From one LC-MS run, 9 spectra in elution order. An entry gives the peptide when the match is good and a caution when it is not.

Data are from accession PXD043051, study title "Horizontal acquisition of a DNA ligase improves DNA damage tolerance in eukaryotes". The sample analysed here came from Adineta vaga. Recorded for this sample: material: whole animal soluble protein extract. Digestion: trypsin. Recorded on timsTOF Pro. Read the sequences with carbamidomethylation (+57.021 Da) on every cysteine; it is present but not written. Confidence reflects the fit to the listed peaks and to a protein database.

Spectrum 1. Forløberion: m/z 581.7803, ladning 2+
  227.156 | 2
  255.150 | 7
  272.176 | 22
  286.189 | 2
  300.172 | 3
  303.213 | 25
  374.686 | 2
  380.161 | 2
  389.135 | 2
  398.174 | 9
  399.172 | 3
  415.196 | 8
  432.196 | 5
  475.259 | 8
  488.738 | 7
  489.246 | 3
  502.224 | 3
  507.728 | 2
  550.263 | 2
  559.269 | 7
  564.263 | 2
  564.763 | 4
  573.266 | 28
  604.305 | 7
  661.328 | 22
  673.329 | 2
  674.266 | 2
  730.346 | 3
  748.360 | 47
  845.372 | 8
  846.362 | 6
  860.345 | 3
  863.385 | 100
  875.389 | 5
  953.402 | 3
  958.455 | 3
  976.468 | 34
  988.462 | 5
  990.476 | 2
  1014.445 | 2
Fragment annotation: 303.21: y2, 475.26: y4, 604.31: y5, 661.33: y6, 748.36: y7, 374.69: y7²⁺, 863.39: y8, 432.20: y8²⁺, 976.47: y9, 488.74: y9²⁺, 300.17: b2, 415.20: b3, 502.22: b4, 860.35: b8, 286.19: y2-NH3, 730.35: y7-H2O, 845.37: y8-H2O, 846.36: y8-NH3, 958.46: y9-H2O, 272.18: a2, 573.27: precursor-NH3²⁺
Peptide call: WLDSGEGDKR, 99%
PTMs: none
Chemical formula: C49H75N15O18
Precursor mass error: +4.0 ppm
Explained intensity: 84%

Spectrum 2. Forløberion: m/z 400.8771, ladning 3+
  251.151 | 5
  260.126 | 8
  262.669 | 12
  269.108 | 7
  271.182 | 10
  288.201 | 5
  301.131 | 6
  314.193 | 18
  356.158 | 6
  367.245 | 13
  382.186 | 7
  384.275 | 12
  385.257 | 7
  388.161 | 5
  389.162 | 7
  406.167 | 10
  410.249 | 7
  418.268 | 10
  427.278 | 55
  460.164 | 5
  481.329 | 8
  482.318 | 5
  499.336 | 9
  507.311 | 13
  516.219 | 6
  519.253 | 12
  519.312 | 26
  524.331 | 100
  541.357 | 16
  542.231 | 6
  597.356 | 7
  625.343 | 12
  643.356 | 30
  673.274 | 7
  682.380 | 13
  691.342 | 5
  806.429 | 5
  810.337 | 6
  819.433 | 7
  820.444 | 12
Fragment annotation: 418.27: y4, 519.31: y5, 682.38: y6, 819.43: y7, 251.15: b2, 382.19: b3, 519.25: b4, 260.13: b4²⁺
Peptide call: LHMHYTGTLK, 99%
PTMs: none
Chemical formula: C54H85N15O14S
Precursor mass error: -2.2 ppm
Explained intensity: 17%

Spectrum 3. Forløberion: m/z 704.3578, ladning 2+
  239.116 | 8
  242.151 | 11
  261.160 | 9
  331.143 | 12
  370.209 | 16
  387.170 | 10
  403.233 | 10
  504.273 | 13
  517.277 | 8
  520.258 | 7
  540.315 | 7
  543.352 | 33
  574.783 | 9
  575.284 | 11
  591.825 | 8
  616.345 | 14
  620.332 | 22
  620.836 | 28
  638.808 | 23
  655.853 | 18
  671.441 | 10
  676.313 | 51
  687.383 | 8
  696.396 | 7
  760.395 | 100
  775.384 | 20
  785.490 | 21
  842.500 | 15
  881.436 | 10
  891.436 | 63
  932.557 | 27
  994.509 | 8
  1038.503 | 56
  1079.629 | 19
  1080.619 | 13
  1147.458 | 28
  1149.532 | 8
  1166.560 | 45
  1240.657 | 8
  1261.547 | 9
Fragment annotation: 403.23: y3, 616.35: y5, 760.40: y7, 891.44: y8, 1038.50: y9, 1166.56: y10, 242.15: b2, 370.21: b3, 517.28: b4, 1149.53: y10-NH3, 574.78: y10-H2O²⁺, 638.81: y11-H2O²⁺, 575.28: y10-H2O²⁺+i
Peptide call: IQQFMGSNVEVR, 99%
PTMs: none
Chemical formula: C60H98N18O19S
Precursor mass error: +2.4 ppm
Explained intensity: 47%
From protein: Uncharacterized protein (EDS130_LOCUS30926, A0A815E5G6)
Location: 185-196

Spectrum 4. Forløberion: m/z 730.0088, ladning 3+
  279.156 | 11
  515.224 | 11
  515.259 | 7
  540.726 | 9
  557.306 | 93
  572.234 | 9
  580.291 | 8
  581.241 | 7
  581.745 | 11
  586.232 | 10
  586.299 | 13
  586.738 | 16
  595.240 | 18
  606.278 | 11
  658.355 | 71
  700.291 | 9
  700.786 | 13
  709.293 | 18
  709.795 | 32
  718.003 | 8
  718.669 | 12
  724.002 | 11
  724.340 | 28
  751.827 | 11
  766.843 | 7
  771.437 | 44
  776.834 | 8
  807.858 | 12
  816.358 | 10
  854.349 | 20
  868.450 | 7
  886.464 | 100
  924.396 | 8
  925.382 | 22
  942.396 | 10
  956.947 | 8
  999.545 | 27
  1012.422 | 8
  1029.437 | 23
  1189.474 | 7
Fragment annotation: 557.31: y5, 279.16: y5²⁺, 658.36: y6, 771.44: y7, 886.46: y8, 999.55: y9, 580.29: y10²⁺, 956.95: y18²⁺, 942.40: b9, 1029.44: b10, 515.22: b10²⁺, 1189.47: b11, 595.24: b11²⁺, 709.29: b13²⁺, 816.36: b15²⁺, 868.45: y8-H2O, 581.24: b5-NH3, 854.35: b8-NH3, 924.40: b9-H2O, 925.38: b9-NH3, 1012.42: b10-NH3, 586.23: b11-H2O²⁺, 700.29: b13-H2O²⁺, 700.79: b13-NH3²⁺, 807.86: b15-NH3²⁺, 724.00: precursor-H2O³⁺, 724.34: precursor-NH3³⁺
Peptide call: QFQGHTDGASCIDLTPDGLR, 90%
PTMs: only the fixed ones
Chemical formula: C91H142N28O33S
Precursor mass error: +1.4 ppm
Explained intensity: 80%

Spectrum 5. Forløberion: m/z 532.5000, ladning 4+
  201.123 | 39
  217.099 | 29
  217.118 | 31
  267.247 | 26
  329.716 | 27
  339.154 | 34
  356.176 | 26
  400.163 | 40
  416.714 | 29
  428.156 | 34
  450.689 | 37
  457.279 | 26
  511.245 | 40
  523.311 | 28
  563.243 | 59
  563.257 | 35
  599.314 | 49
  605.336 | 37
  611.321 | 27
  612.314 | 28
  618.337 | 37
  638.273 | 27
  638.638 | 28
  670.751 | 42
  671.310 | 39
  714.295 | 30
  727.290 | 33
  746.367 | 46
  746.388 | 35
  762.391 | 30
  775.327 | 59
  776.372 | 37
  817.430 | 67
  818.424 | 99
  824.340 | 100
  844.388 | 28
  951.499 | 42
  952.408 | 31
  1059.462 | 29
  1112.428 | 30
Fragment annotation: 599.31: y5, 746.39: y6, 817.43: y7, 775.33: y13²⁺, 217.12: y2-NH3
Peptide call: VDLIHDDDQCVAFHDISK, 60%

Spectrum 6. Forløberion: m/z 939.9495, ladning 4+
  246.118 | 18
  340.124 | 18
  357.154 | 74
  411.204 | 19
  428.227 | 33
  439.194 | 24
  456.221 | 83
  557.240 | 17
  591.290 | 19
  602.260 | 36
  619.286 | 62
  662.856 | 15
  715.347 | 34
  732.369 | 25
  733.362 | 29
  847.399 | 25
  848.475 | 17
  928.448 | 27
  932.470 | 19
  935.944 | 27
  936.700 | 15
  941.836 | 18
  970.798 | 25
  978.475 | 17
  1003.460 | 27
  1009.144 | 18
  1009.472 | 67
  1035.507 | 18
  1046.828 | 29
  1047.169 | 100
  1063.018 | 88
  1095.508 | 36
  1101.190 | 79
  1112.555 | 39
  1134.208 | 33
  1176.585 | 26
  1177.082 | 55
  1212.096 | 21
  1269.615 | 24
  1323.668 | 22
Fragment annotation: 848.48: y7, 1063.02: y19²⁺, 1112.56: y20²⁺, 1176.59: y21²⁺, 1212.10: y22²⁺, 970.80: y27³⁺, 1009.14: y28³⁺, 1046.83: y29³⁺, 1101.19: y30³⁺, 1134.21: y31³⁺, 357.15: b4, 456.22: b5, 619.29: b6, 732.37: b7, 847.40: b8, 340.12: b4-NH3, 439.19: b5-NH3, 602.26: b6-NH3, 715.35: b7-NH3, 428.23: a5, 591.29: a6, 1047.17: y29³⁺+i, 1177.08: y21²⁺+i
Peptide call: NGGQVYLDGANMNAQVGLCRPGDYGSDVSHLNLHK, 90%
PTMs: only the fixed ones
Chemical formula: C158H246N50O53S2
Precursor mass error: +4.2 ppm
Explained intensity: 70%

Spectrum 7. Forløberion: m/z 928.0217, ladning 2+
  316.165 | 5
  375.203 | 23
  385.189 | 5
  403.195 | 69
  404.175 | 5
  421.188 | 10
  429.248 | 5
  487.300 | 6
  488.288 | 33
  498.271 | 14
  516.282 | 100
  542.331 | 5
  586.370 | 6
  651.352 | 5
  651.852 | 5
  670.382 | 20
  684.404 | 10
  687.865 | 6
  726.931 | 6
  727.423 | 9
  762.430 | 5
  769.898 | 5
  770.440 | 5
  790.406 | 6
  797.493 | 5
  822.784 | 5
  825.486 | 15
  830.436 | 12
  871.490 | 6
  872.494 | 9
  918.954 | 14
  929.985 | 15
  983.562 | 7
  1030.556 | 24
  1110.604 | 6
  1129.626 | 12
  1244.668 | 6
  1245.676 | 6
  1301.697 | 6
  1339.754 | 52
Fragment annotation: 487.30: y4, 586.37: y5, 830.44: y7, 1030.56: y9, 1129.63: y10, 1339.75: y12, 670.38: y12²⁺, 726.93: y13²⁺, 403.20: b4, 516.28: b5, 825.49: b8, 385.19: b4-H2O, 498.27: b5-H2O, 375.20: a4, 488.29: a5, 797.49: a8, 316.17: int. PAF
Peptide call: SPAFIPLVSIEDVQAIR, 90%
PTMs: none
Chemical formula: C85H139N21O25
Precursor mass error: +2.0 ppm
Explained intensity: 72%
Further peaks fit a co-eluting peptide: WSFMGPFQTIDLNAPK, 2+, precursor 926.46. Ions: 421.19: b3, 429.25: y4, 542.33: y5, 770.44: y7, 871.49: y8

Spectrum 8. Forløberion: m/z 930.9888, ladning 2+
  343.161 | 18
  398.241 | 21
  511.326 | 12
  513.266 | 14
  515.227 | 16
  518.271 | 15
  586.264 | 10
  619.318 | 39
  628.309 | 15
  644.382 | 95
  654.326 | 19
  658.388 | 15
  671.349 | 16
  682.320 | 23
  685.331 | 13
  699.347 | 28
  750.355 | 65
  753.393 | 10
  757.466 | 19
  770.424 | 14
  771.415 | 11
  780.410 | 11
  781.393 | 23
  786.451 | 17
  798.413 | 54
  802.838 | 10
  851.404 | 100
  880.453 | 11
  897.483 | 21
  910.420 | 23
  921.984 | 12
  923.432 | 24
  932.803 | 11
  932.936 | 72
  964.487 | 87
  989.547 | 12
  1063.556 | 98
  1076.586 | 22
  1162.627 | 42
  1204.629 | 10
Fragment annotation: 518.27: y4, 619.32: y5, 750.36: y6, 851.40: y7, 964.49: y8, 1063.56: y9, 1162.63: y10, 398.24: b4, 513.27: b5, 699.35: b6, 798.41: b7, 897.48: b8, 682.32: b6-NH3, 780.41: b7-H2O, 781.39: b7-NH3, 880.45: b8-NH3, 671.35: a6, 770.42: a7, 921.98: precursor-H2O²⁺, 343.16: int. LND, 515.23: int. NDWV
Peptide call: GILNDWVVLTMTQTNR, 99%
PTMs: none
Chemical formula: C81H133N23O25S
Precursor mass error: +3.6 ppm
Explained intensity: 63%
Further peaks fit a co-eluting peptide: ILGGGLFQSTMIPGMVLK, 2+, precursor 931.52. Ions: 511.33: b6, 644.38: y6, 658.39: b7, 757.47: y7, 786.45: b8, 989.55: y9, 1076.59: y10

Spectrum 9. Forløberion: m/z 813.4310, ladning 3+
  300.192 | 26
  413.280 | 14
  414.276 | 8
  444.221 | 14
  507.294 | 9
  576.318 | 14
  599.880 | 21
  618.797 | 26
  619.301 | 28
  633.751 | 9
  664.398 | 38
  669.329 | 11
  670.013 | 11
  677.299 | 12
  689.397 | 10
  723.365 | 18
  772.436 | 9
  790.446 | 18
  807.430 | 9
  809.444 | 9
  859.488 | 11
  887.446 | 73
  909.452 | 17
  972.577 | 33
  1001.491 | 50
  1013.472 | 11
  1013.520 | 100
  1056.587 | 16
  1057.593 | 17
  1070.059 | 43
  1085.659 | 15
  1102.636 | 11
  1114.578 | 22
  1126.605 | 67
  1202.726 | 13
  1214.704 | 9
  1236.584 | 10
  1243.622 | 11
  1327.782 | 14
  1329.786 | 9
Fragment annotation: 507.29: y4, 723.37: y6, 909.45: y7, 1236.58: y10, 618.80: y10²⁺, 1013.52: y17²⁺, 1070.06: y18²⁺, 1126.61: y19²⁺, 300.19: b3, 413.28: b4, 1202.73: b11, 576.32: y5-H2O, 807.43: precursor-H2O³⁺, 619.30: y10²⁺+i
Peptide call: SVLLPELHILSPTEWESVFNK, 90%
PTMs: none
Chemical formula: C114H176N26O33
Precursor mass error: -7.4 ppm
Explained intensity: 46%